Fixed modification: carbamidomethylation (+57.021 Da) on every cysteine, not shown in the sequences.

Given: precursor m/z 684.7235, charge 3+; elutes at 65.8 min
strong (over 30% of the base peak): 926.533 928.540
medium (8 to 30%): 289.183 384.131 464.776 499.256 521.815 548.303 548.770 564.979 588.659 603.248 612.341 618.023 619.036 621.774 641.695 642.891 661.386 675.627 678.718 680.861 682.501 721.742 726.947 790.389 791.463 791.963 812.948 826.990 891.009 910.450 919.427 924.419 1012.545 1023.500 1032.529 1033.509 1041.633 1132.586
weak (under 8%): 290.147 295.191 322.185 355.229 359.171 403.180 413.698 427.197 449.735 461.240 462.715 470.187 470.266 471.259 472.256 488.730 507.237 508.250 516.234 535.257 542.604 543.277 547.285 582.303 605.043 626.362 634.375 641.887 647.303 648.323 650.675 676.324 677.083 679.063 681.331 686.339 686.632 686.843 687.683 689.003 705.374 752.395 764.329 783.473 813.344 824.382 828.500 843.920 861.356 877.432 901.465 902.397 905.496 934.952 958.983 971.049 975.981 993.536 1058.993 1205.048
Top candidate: LSAQAEGLQLLPGLIHVHR
Certainty: 99%
Mods: none; Precursor mass error: -7.5 ppm; Observed mass: 2051.149 Da
Labelled peaks: 464.776 is y8^2 | 471.259 is b5 | 548.303 is y4 | 618.023 is y17^3 | 641.887 is y11^2 | 661.386 is y5 | 678.718 is p-H2O^3 | 679.063 is p-NH3^3 | 726.947 is y13^2 | 752.395 is b8-H2O | 791.463 is y14^2 | 791.963 is y14^2 M+1 | 812.948 is b16-NH3^2 | 826.990 is y15^2 | 891.009 is y16^2 | 926.533 is y17^2 | 928.540 is y8 | 993.536 is b10-H2O | 1041.633 is y9

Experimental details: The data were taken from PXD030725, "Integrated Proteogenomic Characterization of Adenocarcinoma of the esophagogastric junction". Species: Homo sapiens. Sample details: material: esophagogastric junction tissue. Digestion enzyme: trypsin. Instrument for these spectra: autoflex.